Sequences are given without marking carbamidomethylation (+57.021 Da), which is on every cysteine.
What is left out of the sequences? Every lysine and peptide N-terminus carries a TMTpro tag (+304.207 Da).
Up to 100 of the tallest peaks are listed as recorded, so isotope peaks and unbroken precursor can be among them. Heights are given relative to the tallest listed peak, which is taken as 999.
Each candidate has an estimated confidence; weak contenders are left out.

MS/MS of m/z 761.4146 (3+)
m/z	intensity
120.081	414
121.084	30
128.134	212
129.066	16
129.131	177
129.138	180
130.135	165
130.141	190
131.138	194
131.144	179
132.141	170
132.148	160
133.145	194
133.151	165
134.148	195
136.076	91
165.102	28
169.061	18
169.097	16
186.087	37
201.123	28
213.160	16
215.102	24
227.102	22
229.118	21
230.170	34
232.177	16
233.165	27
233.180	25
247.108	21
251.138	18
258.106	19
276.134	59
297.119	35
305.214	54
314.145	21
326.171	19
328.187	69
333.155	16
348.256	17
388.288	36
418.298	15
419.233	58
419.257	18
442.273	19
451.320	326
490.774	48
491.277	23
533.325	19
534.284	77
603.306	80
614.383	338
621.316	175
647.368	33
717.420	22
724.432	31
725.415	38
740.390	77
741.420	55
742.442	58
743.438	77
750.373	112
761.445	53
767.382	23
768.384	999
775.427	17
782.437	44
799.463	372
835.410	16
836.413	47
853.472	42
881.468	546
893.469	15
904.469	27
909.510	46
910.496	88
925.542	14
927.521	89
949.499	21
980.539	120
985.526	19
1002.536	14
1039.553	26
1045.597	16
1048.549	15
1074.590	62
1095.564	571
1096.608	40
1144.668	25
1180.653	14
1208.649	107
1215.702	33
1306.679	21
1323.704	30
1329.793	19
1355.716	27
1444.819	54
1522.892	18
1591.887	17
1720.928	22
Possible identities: {"NDSFIVDLFQGQYK": "99%"}
Calculated monoisotopic mass: 2281.2240 Da | Precursor error: -0.9 ppm | Intensity explained: 84% | Cleavages seen: 13 of 13 | Protein's organism: Rattus norvegicus | Observed mass: 2281.222 Da
Assigned peaks: 451.320 -> y1, 614.383 -> y2, 742.442 -> y3, 799.463 -> y4, 927.521 -> y5, 1074.590 -> y6, 419.257 -> b1, 534.284 -> b2, 621.316 -> b3, 768.384 -> b4, 881.468 -> b5, 980.539 -> b6, 1095.564 -> b7, 1208.649 -> b8, 1355.716 -> b9, 724.432 -> y3-H2O, 725.415 -> y3-NH3, 782.437 -> y4-NH3, 910.496 -> y5-NH3, 603.306 -> b3-H2O, 750.373 -> b4-H2O, 740.390 -> a4, 853.472 -> a5, 1180.653 -> a8, 186.087 -> int. QG, 201.123 -> int. DL-CO, 213.160 -> int. IV, 215.102 -> int. VD, 229.118 -> int. DL, 276.134 -> int. FQ, 314.145 -> int. QGQ, 328.187 -> int. IVD, 333.155 -> int. FQG, 120.081 -> imm F, 136.076 -> imm Y, 305.214 -> whole tag, 128.134 -> reporter, 129.131 -> reporter, 129.138 -> reporter, 130.135 -> reporter, 130.141 -> reporter, 131.138 -> reporter, 131.144 -> reporter, 132.141 -> reporter, 132.148 -> reporter, 133.145 -> reporter, 133.151 -> reporter, 134.148 -> reporter, 121.084 -> imm F+i

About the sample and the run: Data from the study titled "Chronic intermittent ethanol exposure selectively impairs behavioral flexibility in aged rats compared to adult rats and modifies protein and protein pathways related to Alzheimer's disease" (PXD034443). Species of origin: Rattus norvegicus. Conditions of this sample: material: hippocampus; time: aged (70 weeks old at start); tmt mix: ethanol gavage and water gavage rats; fraction: 11. Digestion: trypsin. Spectra were acquired on Q Exactive HF.